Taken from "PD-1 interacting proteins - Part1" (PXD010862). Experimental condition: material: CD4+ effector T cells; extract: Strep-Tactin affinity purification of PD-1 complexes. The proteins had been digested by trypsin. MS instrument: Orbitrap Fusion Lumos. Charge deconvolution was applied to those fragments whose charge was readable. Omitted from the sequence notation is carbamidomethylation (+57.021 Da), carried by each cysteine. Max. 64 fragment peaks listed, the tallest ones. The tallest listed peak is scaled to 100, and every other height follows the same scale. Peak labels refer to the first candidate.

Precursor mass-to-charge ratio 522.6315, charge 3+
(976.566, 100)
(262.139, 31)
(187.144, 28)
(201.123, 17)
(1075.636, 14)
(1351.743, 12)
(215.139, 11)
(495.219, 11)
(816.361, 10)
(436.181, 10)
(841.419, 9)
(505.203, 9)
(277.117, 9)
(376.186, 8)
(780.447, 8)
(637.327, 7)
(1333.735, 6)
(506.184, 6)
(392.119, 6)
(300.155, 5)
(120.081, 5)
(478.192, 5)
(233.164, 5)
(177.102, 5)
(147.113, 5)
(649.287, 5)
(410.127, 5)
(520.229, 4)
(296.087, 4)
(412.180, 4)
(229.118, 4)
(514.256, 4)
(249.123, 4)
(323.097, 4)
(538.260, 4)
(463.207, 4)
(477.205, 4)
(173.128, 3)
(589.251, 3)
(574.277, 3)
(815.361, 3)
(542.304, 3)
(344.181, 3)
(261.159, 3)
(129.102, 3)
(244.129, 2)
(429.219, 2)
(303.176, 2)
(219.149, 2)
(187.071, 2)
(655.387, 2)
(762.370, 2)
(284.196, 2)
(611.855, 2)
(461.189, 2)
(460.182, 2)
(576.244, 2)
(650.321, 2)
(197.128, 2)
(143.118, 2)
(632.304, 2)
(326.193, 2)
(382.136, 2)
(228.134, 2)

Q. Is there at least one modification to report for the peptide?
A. None.

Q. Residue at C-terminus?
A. It is arginine (R).

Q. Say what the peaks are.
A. {"303.176": "y2", "780.447": "y6", "976.566": "y8", "1075.636": "y9", "611.855": "y10 2+", "1351.743": "y11", "215.139": "b2", "344.181": "b3", "1333.735": "y11-H2O", "197.128": "b2-H2O", "187.144": "a2", "228.134": "int. NL", "249.123": "int. EF-CO", "277.117": "int. EF", "376.186": "int. EFV", "120.081": "immonium F"}

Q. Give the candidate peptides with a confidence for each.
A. TLEFVPVNLHLQR
Conf.: 99%